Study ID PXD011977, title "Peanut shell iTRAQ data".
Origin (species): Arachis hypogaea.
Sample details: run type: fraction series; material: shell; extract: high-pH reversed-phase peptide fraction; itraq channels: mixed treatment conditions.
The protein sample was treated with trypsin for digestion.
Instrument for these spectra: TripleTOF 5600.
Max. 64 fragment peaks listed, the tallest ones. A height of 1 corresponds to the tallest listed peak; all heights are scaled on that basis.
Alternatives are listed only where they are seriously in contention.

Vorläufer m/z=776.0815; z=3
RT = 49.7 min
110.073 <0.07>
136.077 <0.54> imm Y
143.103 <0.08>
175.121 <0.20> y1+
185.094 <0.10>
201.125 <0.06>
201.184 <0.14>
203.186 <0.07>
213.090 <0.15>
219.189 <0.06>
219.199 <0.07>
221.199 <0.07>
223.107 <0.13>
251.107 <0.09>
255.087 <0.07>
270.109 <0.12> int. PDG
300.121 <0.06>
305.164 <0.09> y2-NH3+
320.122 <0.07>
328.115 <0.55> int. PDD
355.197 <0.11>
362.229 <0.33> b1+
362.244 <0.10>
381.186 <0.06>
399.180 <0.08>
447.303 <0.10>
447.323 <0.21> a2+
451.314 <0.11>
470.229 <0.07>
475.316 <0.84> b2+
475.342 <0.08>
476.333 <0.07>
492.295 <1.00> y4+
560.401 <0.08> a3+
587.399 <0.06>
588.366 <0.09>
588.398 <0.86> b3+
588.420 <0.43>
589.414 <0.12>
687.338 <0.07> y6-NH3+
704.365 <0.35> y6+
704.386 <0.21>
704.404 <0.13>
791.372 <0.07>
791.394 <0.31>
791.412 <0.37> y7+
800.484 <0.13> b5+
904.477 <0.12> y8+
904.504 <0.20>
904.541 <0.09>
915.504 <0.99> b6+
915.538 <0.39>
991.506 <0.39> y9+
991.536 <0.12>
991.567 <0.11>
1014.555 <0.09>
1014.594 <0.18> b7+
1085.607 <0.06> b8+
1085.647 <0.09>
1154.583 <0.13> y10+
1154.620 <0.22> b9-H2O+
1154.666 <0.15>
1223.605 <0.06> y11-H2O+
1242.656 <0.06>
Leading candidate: (itraq8)-GILPDDVASYSLSPDGLFR
Probability correct: 99%
Modified residues: an iTRAQ 8-plex tag on the N-terminus
Calculated monoisotopic mass: 2325.2159 Da
Precursor mass error: +2.9 ppm
Bond coverage: 14 of 18